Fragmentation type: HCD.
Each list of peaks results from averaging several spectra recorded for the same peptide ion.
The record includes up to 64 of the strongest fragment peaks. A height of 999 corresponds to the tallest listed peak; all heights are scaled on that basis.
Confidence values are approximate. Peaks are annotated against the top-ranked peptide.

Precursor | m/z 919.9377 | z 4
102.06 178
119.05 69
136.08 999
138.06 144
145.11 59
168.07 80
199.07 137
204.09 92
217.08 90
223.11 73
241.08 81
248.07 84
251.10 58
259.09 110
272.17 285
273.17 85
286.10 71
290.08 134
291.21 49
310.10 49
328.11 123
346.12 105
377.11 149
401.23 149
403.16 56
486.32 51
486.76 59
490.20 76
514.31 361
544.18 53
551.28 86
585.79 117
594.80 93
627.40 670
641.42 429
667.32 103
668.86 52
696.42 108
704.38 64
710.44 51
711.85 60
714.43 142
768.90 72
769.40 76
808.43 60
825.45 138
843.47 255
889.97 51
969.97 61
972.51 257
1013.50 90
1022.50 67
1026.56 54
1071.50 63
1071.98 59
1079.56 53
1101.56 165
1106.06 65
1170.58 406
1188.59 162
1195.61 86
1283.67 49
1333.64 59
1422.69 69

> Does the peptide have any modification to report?
Modified: yes (an iTRAQ 4-plex tag on the N-terminus, carbamidomethylation on C14, phosphorylation on S26 and an iTRAQ 4-plex tag on K28).

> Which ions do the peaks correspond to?
272.17 (y2+) | 641.42 (y4+) | 808.43 (y5+) | 1195.61 (y9+) | 273.17 (b1+) | 401.23 (b2+) | 514.31 (b3+) | 627.40 (b4+) | 714.43 (b5+) | 843.47 (b6+) | 972.51 (b7+) | 1101.56 (b8+) | 1188.59 (b9+) | 1422.69 (b11+) | 710.44 (y5-H3PO4+) | 1283.67 (y11-H3PO4+) | 1022.50 (y18-H3PO4++) | 696.42 (b5-H2O+) | 825.45 (b6-H2O+) | 1170.58 (b9-H2O+) | 1333.64 (b10-H2O+) | 486.32 (a3+) | 199.07 (SE-H2O internal) | 217.08 (SE internal) | 223.11 (SY-CO internal) | 241.08 (EE-H2O internal) | 248.07 (SC(cam) internal) | 251.10 (SY internal) | 259.09 (EE internal) | 290.08 (C(cam)E internal) | 328.11 (SEE-H2O internal) | 346.12 (SEE internal) | 377.11 (SC(cam)E internal) | 403.16 (C(cam)EI internal) | 490.20 (LSC(cam)E internal) | 102.06 (immonium E) | 136.08 (immonium Y) | 145.11 (intact tag)

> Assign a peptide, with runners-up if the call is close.
(itraq4)-QQLLSEEESYALSC(cam)EIEAAADANTTS(ph)PK(itraq4)PR
ID confidence: secure

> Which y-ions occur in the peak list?
y2, y4, y5 and y9.

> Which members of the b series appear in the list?
b1, b2, b3, b4, b5, b6, b7, b8, b9 and b11.

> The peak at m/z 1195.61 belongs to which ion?
The ion observed at m/z 1195.61 is y9+. It represents the last 9 residues (ANTTSPKPR), charge 1+.

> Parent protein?
Ral guanine nucleotide dissociation stimulator-like 1 (Rgl1, Q60695), residues 483 to 512.